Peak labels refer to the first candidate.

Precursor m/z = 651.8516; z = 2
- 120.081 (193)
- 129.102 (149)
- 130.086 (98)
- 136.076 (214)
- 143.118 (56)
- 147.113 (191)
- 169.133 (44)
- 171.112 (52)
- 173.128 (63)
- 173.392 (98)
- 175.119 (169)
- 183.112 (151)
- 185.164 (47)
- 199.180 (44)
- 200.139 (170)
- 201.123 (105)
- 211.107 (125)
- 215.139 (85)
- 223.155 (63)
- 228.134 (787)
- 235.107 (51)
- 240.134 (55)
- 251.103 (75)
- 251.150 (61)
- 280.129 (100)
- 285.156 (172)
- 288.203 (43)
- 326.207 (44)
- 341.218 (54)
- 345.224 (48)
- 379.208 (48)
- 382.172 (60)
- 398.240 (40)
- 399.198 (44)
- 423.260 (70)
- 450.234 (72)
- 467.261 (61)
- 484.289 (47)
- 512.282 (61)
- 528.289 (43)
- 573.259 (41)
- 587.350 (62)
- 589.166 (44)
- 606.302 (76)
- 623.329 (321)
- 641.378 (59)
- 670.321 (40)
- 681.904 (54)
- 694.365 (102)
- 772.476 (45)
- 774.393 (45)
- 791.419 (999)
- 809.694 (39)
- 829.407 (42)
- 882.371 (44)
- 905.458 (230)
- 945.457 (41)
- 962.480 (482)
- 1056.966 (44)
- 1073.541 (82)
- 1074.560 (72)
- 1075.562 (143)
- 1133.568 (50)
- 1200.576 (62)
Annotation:
  175.119 y1 +R
  379.208 y3 +GF
  623.329 y5 +PF
  694.365 y6 +A
  791.419 y7 +P
  905.458 y8 +N
  962.480 y9 +G
  1075.562 y10 +I
  228.134 b2 +LN
  341.218 b3 +I
  398.240 b4 +G
  512.282 b5 +N
  606.302 y5-17
  774.393 y7-17
  945.457 y9-17
  211.107 b2-17
  200.139 a2
  484.289 a5
  143.118 int(IG-28)
  171.112 int(IG)
  285.156 int(NIG)
  399.198 int(NIGN)
  120.081 F immonium
Rank 1: LNIGNPAPFGFR
Match confidence: 0.99
Theoretical neutral mass: 1301.6881 Da
Share of listed intensity explained: 60%
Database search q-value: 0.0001
Residues whose order the peaks leave open: L1-N2, P8-F9, G10-F11

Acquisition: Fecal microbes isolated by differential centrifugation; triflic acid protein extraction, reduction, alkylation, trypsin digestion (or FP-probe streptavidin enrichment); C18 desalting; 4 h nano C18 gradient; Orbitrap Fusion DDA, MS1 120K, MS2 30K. Recorded for this sample: organism: human gut microbiota; material: fecal microbes (stool). The protein sample was treated with trypsin for digestion. The spectra come from Orbitrap Fusion, and fragmentation was by HCD.